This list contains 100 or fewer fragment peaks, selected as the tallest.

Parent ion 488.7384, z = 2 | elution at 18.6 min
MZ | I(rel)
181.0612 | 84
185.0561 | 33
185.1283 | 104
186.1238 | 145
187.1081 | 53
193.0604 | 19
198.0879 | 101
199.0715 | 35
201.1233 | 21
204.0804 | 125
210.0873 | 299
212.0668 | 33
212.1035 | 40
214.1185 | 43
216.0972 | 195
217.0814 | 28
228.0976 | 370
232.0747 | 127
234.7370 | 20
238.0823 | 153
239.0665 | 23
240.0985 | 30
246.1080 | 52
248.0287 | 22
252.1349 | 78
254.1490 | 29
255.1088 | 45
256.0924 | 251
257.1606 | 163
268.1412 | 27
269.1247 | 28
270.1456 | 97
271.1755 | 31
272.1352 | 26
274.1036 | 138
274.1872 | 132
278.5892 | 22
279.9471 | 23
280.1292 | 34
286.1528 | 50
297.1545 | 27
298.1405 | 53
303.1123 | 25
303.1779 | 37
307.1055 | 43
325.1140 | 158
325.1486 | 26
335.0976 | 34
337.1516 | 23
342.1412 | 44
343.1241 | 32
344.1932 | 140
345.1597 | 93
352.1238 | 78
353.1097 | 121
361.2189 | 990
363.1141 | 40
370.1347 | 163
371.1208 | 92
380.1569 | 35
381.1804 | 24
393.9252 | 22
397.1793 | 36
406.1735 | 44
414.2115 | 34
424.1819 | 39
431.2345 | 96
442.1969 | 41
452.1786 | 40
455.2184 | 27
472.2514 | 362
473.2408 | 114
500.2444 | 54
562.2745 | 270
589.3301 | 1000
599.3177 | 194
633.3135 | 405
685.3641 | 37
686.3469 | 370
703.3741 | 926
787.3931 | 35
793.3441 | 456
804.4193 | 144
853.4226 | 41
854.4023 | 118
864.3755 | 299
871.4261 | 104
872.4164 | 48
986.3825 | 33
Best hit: DGTNVESVR
Confidence: almost certain, 99%
PTMs: none
Monoisotopic mass: 975.4621 Da
Precursor mass error: +0.1 ppm
Explained intensity: 51%
Bonds covered: 5 of 8
Source protein: Archaic translocase outer mitochondrial membrane 46 kDa subunit (LMXM_28_0930, E9AZQ9)
Protein positions: 98-106
Taxon: Leishmania mexicana
Peak annotations:
ion	m/z
int. NV-CO	186.1238
int. SV	187.1081
int. TN-H2O	198.0879
int. ES-H2O	199.0715
int. NV	214.1185
int. TN	216.0972
int. ES	217.0814
a3	246.1080
b3-H2O	256.0924
y2-NH3	257.1606
b3	274.1036
y2	274.1872
y3-NH3	344.1932
y3	361.2189
b4-H2O	370.1347
b4-NH3	371.1208
y4-H2O	472.2514
y5	589.3301
y6-H2O	685.3641
y6-NH3	686.3469
y6	703.3741
y7-NH3	787.3931
y7	804.4193
Probable co-eluting peptide: LAC(cam)AMQQR [z=2] - b2 185.1283, y2 303.1779, b3 345.1597, y3 431.2345, y4 562.2745, y5 633.3135, y6 793.3441, y7 864.3755

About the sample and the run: Sample source (organism): Leishmania mexicana MHOM/GT/2001/U1103. Digested with trypsin. MS/MS on Q Exactive, fragmentation by HCD.